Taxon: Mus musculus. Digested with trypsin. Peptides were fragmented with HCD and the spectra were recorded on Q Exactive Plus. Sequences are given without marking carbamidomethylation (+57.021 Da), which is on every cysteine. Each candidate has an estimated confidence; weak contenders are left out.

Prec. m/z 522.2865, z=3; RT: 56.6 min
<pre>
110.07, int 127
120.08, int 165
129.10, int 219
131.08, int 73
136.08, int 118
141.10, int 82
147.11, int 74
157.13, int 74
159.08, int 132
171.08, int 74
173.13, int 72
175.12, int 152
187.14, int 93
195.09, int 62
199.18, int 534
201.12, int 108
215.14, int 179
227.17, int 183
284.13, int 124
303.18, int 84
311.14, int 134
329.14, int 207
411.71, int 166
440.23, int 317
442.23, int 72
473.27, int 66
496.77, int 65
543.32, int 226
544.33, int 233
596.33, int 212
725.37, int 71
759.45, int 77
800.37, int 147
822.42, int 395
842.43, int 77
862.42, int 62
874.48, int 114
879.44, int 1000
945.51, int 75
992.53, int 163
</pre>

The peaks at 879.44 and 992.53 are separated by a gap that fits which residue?
The residue mass of leucine or isoleucine (L/I) is 113.08, which matches the gap of 113.09.

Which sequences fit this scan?
ILSASTIGPEGVHQR (prob. 99%)

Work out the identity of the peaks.
Imm-H 110.07
int. SA-CO 131.08
int. SA 159.08
int. LS-CO 173.13
y1 175.12
int. TI-CO 187.14
a2 199.18
int. LS 201.12
int. TI 215.14
b2 227.17
int. GPE 284.13
y2 303.18
y7^2 411.71
y8^2 440.23
y9^2 496.77
y5 596.33
y6 725.37
y7 822.42
y8-NH3 862.42
y8 879.44
y9 992.53

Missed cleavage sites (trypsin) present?
Zero missed sites.

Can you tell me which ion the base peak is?
The peak at m/z 879.44 is the ion y8, which here means the last 8 residues (GPEGVHQR), charge 1+.